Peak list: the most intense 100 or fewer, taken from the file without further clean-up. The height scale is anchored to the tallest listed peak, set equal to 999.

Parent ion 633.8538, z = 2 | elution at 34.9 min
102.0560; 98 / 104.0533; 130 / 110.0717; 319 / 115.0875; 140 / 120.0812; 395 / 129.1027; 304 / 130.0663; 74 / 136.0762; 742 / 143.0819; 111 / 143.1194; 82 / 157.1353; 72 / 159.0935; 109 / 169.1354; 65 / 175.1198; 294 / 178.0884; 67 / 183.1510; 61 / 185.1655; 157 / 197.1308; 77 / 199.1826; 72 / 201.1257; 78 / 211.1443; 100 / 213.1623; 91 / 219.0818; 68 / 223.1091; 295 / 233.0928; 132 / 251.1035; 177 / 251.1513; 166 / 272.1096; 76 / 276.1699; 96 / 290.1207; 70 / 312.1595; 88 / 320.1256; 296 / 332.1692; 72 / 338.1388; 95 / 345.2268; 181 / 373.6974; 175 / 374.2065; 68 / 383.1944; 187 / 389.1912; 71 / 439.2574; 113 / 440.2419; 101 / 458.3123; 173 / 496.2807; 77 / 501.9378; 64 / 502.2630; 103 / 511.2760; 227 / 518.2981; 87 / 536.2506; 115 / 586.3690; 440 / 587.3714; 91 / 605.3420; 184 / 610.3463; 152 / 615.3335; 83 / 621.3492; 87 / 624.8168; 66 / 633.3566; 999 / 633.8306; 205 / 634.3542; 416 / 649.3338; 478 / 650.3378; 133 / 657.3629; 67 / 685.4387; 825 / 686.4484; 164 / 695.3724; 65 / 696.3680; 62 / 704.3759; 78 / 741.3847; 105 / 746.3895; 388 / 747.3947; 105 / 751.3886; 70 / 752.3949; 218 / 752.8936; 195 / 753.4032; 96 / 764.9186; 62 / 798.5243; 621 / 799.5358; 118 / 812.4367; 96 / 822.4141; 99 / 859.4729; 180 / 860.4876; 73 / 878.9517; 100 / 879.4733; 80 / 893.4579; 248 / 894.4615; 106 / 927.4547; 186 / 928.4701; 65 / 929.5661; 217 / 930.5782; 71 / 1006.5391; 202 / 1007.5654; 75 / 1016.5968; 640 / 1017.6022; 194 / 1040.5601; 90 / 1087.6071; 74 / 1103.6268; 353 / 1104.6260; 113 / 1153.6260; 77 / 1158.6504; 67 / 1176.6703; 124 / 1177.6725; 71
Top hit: YSSMLVQLGIR, 99%
Modified residues: none | Chemical formula: C56H95N15O16S | Calculated monoisotopic mass: 1265.6802 Da | Error: +10.1 ppm | Backbone bonds with an ion: 9 of 10 | Protein's organism: Nitratidesulfovibrio vulgaris
Labelled peaks: 685.4387: y6, 136.0762: immonium Y, 1016.5968: y9, 798.5243: y7, 586.3690: y5, 1103.6268: y10, 320.1256: b3-H2O, 223.1091: a2, 175.1198: y1, 929.5661: y8, 1017.6022: y9 M+1, 345.2268: y3, 251.1035: b2, 458.3123: y4, 686.4484: y6 M+1, 233.0928: b2-H2O, 104.0533: immonium M, 1104.6260: y10 M+1, 338.1388: b3, 587.3714: y5 M+1
Likely interfering peptide: RSEYIPLLDAMVAHAGR, 3+, precursor 633.67. Ions: 440.2419: y4, 511.2760: y5, 536.2506: b4, 610.3463: y6, 649.3338: b5, 741.3847: y7, 746.3895: b6, 859.4729: b7, 927.4547: y9, 1153.6260: y11

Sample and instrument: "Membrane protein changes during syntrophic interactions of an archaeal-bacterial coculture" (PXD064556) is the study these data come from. Organisms in this study: Nitratidesulfovibrio vulgaris str. Hildenborough and Methanococcus maripaludis S2. Sample details: material: whole cells; medium: CCMA medium, anaerobic, 37 °C; time: stationary phase. Cleaved with trypsin. Spectra from Orbitrap Exploris 480, fragmentation method HCD.